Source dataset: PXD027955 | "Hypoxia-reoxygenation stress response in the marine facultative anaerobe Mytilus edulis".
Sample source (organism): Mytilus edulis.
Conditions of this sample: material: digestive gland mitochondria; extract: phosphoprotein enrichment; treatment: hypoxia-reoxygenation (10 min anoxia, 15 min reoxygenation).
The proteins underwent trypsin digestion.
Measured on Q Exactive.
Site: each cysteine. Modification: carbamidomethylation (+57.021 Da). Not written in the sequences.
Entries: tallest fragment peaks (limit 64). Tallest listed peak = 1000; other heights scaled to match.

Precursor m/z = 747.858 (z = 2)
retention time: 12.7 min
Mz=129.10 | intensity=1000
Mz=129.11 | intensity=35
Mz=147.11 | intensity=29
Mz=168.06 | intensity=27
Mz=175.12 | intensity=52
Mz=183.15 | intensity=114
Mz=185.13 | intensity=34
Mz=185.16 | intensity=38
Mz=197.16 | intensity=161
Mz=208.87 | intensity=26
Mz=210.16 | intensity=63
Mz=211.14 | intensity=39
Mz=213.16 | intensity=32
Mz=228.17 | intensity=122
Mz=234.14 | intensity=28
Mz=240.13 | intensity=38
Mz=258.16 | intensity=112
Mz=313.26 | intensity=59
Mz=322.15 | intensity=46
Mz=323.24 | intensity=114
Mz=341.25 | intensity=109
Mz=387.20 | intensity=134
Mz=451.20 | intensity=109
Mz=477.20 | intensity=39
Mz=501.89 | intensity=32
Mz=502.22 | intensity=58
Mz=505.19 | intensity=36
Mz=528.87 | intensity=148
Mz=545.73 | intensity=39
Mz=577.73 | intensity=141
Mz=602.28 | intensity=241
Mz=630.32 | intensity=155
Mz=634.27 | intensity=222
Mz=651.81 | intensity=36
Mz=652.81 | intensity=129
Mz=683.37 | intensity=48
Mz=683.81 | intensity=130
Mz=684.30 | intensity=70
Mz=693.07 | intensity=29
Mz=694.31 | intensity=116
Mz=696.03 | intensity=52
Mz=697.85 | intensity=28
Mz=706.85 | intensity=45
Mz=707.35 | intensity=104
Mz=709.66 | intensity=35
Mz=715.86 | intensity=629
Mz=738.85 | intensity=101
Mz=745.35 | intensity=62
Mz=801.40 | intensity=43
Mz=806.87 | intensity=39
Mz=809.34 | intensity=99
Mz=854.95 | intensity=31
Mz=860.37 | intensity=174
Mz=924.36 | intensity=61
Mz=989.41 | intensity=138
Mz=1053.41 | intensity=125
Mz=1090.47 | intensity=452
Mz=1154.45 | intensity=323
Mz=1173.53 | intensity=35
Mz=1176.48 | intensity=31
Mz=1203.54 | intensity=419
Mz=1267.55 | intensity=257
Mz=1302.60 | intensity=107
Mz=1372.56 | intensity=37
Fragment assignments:
y_1	175.12
y_2	322.15
y_3	451.20
y_5	694.31
y_6	809.34
y_7	924.36
y_8	1053.41
y_9	1154.45
y_9(2+)	577.73
y_10	1267.55
y_10(2+)	634.27
y_11(2+)	683.81
b_2	228.17
b_3	341.25
b_7	801.40
y_2-CH4SO	258.16
y_3-CH4SO	387.20
y_4-CH4SO	502.22
y_5-CH4SO	630.32
y_6-CH4SO	745.35
y_7-CH4SO	860.37
y_8-CH4SO	989.41
y_9-CH4SO	1090.47
y_9-CH4SO(2+)	545.73
y_10-CH4SO	1203.54
y_10-CH4SO(2+)	602.28
y_11-CH4SO(2+)	651.81
b_2-H2O	210.16
b_2-NH3	211.14
b_3-H2O	323.24
b_11-H2O	1302.60
a_3	313.26
p-CH4SO(2+)	715.86
p-H2O(2+)	738.85
Imm-R	129.11
Best candidate: KVITEDDKDEM(ox)R (99%)
Mods: oxidation on M11; Calculated mass: 1493.7032 Da; Cleavages seen: 10 of 11; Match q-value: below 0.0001; Source protein: Major facilitator superfamily (MFS) profile domain-containing protein (MEDL_10382, A0A8S3QGH7); Organism: Mytilus edulis; Order taken from the database: K8-D9